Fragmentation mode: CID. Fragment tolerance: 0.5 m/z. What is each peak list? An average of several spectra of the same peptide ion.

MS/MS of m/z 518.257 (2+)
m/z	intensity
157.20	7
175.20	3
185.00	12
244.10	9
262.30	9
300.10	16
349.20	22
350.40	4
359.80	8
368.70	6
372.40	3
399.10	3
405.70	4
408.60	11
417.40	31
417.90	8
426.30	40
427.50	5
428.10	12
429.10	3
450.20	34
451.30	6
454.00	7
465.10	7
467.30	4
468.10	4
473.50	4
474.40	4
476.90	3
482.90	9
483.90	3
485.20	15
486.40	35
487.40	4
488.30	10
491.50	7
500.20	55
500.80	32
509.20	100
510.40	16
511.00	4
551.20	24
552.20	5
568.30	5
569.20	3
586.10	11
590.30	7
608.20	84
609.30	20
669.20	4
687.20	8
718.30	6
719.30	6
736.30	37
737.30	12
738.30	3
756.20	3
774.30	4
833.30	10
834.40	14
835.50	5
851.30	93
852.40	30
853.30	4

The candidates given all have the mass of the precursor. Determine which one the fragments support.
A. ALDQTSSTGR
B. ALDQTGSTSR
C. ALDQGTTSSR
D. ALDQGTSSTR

Answer: C
Matched b and y ions by option: 10 for A, 14 for B, 18 for C and 14 for D.

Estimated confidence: 99%
Fragment assignments: 349.20 y(3), 450.20 y(4), 551.20 y(5), 608.20 y(6), 736.30 y(7), 368.70 y(7)²⁺, 851.30 y(8), 426.30 y(8)²⁺, 482.90 y(9)²⁺, 185.00 b(2), 300.10 b(3), 428.10 b(4), 485.20 b(5), 586.10 b(6), 687.20 b(7), 774.30 b(8), 244.10 y(2)-H2O, 590.30 y(6)-H2O, 718.30 y(7)-H2O, 359.80 y(7)-H2O²⁺, 468.10 b(5)-NH3, 568.30 b(6)-H2O, 669.20 b(7)-H2O, 756.20 b(8)-H2O, 833.30 y(8)-H2O or a(9), 509.20 prec-H2O²⁺, 350.40 y(3) 13C, 429.10 b(4) 13C, 451.30 y(4) 13C, 552.20 y(5) 13C, 609.30 y(6) 13C, 737.30 y(7) 13C, 852.40 y(8) 13C